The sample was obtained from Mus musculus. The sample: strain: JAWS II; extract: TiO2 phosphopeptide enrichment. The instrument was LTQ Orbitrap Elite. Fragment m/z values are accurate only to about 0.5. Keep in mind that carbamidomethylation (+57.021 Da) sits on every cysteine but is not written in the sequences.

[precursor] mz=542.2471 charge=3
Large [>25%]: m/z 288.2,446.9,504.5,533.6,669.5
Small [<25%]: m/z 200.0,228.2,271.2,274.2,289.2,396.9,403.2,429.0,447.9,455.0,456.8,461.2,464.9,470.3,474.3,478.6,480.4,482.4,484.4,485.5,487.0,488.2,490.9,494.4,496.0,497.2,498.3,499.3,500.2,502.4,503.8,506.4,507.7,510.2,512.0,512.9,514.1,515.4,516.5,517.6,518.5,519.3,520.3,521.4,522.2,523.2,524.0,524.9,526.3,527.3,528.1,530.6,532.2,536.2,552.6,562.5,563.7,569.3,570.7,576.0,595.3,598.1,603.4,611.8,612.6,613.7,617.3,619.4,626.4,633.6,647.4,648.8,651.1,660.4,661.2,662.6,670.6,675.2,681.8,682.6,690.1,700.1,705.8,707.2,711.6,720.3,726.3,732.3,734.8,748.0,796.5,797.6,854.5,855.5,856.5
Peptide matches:
* WTHAREY[+79.9663]PTDLR, 55%
* WT[+79.9663]HAREYPTDLR, 25%
* WTHAREYPT[+79.9663]DLR, 10%
* another sequence or form, 10%
Localization is not certain.
Identified fragments under the best match: 288.2 y2 or b2, 403.2 y3, 446.9 y10^3 or b10^3, 504.5 y4, 611.8 b9^2, 661.2 y10-NH3^2 or b10-NH3^2, 669.5 y10^2 or b10^2